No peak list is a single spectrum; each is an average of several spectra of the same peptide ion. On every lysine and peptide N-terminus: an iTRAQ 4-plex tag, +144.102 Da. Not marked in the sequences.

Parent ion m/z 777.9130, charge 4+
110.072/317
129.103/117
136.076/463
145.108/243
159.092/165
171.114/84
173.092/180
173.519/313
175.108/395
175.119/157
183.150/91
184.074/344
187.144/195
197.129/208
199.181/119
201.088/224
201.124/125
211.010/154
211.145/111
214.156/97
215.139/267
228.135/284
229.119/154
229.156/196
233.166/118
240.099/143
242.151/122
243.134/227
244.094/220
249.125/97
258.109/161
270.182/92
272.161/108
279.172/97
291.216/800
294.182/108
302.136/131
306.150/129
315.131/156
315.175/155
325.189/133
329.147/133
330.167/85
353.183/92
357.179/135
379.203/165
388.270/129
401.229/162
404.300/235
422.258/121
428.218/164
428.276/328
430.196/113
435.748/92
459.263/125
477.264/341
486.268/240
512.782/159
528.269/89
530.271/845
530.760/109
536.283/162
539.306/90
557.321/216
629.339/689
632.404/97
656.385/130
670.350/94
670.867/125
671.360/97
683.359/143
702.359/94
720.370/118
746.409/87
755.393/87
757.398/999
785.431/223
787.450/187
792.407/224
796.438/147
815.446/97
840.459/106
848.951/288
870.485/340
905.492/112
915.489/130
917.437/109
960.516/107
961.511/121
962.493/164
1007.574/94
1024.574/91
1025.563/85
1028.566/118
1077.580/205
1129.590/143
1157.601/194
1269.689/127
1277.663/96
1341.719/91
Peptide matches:
1. NAAEVQITAEQLINEALELEEVEHK - near certain, 99%
Mods: only the fixed ones | Molecular formula: C129[13C]6H222N34[15N]2O47
Fragment assignments: 291.216 (y1), 428.276 (y2), 557.321 (y3), 656.385 (y4), 785.431 (y5), 1269.689 (y9), 670.867 (y10^2), 792.407 (y12^2), 848.951 (y13^2), 905.492 (y14^2), 401.229 (b3), 530.271 (b4), 629.339 (b5), 757.398 (b6), 870.485 (b7), 539.306 (y3-H2O), 960.516 (y15-H2O^2), 302.136 (internal TAE), 315.131 (internal NEA), 329.147 (internal AEQ), 357.179 (internal EVQ), 428.218 (internal AEVQ), 430.196 (internal TAEQ), 110.072 (H immonium), 145.108 (whole tag), 671.360 (y10^2 13C)

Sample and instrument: The sample under study is from Plasmodium falciparum. The fragments were produced by HCD.